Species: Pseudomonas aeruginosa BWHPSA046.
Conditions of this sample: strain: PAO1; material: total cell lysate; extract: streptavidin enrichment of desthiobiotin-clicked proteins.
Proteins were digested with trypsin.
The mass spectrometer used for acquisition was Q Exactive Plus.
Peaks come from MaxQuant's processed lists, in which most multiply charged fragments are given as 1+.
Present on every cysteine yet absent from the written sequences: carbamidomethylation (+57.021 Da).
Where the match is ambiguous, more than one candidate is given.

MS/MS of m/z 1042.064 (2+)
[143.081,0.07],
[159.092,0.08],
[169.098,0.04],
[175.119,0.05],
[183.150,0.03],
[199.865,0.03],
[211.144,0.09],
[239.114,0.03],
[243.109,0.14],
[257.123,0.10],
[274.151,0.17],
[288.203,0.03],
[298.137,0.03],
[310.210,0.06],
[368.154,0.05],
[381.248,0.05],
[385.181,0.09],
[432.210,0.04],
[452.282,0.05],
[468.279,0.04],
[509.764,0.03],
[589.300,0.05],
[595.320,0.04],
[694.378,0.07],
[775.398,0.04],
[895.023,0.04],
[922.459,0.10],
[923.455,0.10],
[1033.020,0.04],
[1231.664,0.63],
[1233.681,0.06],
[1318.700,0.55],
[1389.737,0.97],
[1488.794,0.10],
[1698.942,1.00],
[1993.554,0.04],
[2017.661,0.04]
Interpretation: AANQPLVASPLVFASEAEIR
Estimated probability: 99%
Formula: C93H151N25O29 | Theoretical neutral mass: 2082.1110 Da | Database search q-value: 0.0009 | Source protein: Proline--tRNA ligase (proS, Q9I502) | Taxon: Pseudomonas aeruginosa | Neutral mass: 2082.113 Da | Order taken from the database: P5-L6, P10-V12, A14-E18
Peak assignments: 175.119 y1; 288.203 y2; 775.398 y7; 922.459 y8; 1231.664 y11; 1318.700 y12; 1389.737 y13; 1488.794 y14; 1698.942 y16; 143.081 b2; 257.123 b3; 385.181 b4; 595.320 b6; 694.378 b7; 239.114 b3-H2O; 368.154 b4-NH3; 183.150 internal PL-CO; 211.144 internal PL; 243.109 internal NQ; 310.210 internal PLV; 381.248 internal PLVA; 468.279 internal PLVAS; 923.455 y8 isotope